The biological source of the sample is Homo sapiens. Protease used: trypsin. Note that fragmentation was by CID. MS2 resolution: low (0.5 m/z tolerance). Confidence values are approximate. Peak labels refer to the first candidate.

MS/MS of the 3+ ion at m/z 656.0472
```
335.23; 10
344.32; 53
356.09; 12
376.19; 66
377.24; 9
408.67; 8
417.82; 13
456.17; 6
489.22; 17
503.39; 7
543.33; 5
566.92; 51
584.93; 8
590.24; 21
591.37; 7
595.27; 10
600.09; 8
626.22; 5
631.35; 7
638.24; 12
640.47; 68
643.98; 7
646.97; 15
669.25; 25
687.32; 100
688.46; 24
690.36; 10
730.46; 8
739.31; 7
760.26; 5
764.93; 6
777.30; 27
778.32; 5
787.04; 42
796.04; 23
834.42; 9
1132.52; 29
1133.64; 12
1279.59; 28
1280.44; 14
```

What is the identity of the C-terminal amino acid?
Residue: lysine (K).

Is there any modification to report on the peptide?
Yes: a TMT 6/10/11-plex tag on the N-terminus and a TMT 6/10/11-plex tag on K13.

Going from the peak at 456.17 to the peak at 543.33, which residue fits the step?
The two peaks differ by 87.16; this matches serine (S), residue mass 87.03.

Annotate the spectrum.
y(1) +K[TMT6plex] at 376.19 | y(2) +L at 489.22 | y(3) +T at 590.24 | y(4) +P at 687.32 | y(4)²⁺ at 344.32 | y(5) +F at 834.42 | y(5)²⁺ at 417.82 | y(8)²⁺ +PEE at 595.27 | b(2) +[TMT6plex]-LL at 456.17 | b(3) +S at 543.33 | b(4) +F at 690.36 | b(5) +S at 777.30 | b(8) +PEE at 1132.52 | b(8)²⁺ at 566.92 | b(9) +F at 1279.59 | b(9)²⁺ at 640.47 | b(11)²⁺ +PT at 739.31 | b(12)²⁺ +L at 796.04 | b(9)-H2O²⁺ at 631.35 | b(11)-H2O²⁺ at 730.46 | b(12)-H2O²⁺ at 787.04 | y(1) M+1 at 377.24 | y(3) M+1 at 591.37 | y(4) M+1 at 688.46 | b(5) M+1 at 778.32 | b(8) M+1 at 1133.64 | b(9) M+1 at 1280.44

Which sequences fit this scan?
[TMT6plex]-LLSFSPEEFPTLK[TMT6plex]
Match confidence: very high, 99%
Next best: none

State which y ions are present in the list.
y1, y2, y3, y4, y5 and y8.

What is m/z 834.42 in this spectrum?
The ion at m/z 834.42 is y(5), corresponding to the last 5 residues (FPTLK), charge 1+.